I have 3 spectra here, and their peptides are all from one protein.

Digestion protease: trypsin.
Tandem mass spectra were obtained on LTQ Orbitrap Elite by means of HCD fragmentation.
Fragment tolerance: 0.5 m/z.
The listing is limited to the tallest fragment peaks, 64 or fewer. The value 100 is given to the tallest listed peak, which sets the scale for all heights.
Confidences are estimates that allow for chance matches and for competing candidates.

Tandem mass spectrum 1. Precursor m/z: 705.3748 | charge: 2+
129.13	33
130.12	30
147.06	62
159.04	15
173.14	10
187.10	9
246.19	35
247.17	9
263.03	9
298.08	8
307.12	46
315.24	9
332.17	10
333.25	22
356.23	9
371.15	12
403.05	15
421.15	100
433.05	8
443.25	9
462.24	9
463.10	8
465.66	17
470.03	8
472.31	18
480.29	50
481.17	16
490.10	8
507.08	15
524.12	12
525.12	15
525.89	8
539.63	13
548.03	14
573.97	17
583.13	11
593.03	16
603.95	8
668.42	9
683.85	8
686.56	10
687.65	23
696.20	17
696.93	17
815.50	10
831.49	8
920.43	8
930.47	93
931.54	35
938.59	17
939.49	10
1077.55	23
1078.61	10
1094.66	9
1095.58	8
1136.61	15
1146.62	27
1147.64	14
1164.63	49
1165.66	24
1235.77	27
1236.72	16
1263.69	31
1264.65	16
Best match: VSERPVFDFSVK (very high, 99%)
What each peak is: 129.13 (y1-H2O), 147.06 (y1), 159.04 (a2), 187.10 (b2), 246.19 (y2), 298.08 (b3-H2O), 315.24 (y3-H2O), 333.25 (y3), 421.15 (y7^2), 470.03 (y8^2), 472.31 (b4), 480.29 (y4), 481.17 (y4 iso1), 548.03 (y9^2), 668.42 (b6), 815.50 (b7), 930.47 (b8), 931.54 (b8 iso1), 938.59 (y8), 939.49 (y8 iso1), 1077.55 (b9), 1078.61 (b9 iso1), 1094.66 (y9), 1095.58 (y9 iso1), 1136.61 (a10), 1146.62 (b10-H2O), 1147.64 (b10-H2O iso1), 1164.63 (b10), 1165.66 (b10 iso1), 1263.69 (b11), 1264.65 (b11 iso1)

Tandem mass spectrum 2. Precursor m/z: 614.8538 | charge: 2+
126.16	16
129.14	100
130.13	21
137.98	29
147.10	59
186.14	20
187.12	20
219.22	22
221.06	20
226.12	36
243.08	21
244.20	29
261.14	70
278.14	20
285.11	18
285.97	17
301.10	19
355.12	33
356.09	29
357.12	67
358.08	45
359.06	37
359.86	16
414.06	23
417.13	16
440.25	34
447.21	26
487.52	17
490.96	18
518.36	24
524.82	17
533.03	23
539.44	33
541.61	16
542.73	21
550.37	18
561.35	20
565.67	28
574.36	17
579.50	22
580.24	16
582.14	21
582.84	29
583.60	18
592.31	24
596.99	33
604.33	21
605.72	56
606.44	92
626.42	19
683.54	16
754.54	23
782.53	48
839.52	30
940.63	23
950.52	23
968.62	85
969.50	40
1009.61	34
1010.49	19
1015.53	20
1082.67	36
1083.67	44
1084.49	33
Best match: RLGLVSGVGENK (very high, 99%)
What each peak is: 129.14 (a1), 147.10 (y1), 243.08 (y2-H2O), 244.20 (y2-NH3), 261.14 (y2), 440.25 (b4), 447.21 (y4), 539.44 (b5), 605.72 (p-H2O^2), 626.42 (b6), 683.54 (b7), 754.54 (a8), 782.53 (b8), 839.52 (b9), 950.52 (b10-H2O), 968.62 (b10), 969.50 (b10 iso1), 1082.67 (b11)

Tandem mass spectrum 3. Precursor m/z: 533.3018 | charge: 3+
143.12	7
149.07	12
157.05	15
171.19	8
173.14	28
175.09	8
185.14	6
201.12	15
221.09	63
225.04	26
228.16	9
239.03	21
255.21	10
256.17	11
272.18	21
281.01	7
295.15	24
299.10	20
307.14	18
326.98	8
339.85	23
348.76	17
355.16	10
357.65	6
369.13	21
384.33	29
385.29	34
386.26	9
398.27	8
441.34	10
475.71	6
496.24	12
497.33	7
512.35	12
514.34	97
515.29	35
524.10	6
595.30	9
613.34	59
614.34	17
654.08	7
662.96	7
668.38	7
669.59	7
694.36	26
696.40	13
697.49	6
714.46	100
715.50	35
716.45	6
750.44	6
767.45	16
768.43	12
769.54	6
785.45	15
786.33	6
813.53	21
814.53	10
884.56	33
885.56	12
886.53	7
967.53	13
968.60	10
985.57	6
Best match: VGVAANTTAVTVEIPR (very high, 99%)
What each peak is: 157.05 (b2 or y1-H2O), 175.09 (y1), 228.16 (a3), 255.21 (y2-NH3), 256.17 (b3), 272.18 (y2), 384.33 (b9-H2O^2), 385.29 (y3), 386.26 (y3 iso1), 398.27 (b5), 512.35 (b6), 514.34 (y4), 515.29 (y4 iso1), 595.30 (b7-H2O or y5-H2O), 613.34 (b7 or y5), 662.96 (y13-H2O^2), 696.40 (y6-H2O or b8-H2O), 714.46 (y6 or b8), 767.45 (b9-H2O), 785.45 (b9), 786.33 (b9 iso1), 813.53 (y7), 814.53 (y7 iso1), 884.56 (y8 or b10)

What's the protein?
S-layer domain protein (Ccel_3019, B8I8X9, Ruminiclostridium cellulolyticum).

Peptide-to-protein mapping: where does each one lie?
VGVAANTTAVTVEIPR (268-283), VSERPVFDFSVK (345-356), RLGLVSGVGENK (509-520).

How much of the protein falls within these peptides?
They account for 40 of the protein's 609 residues (7%).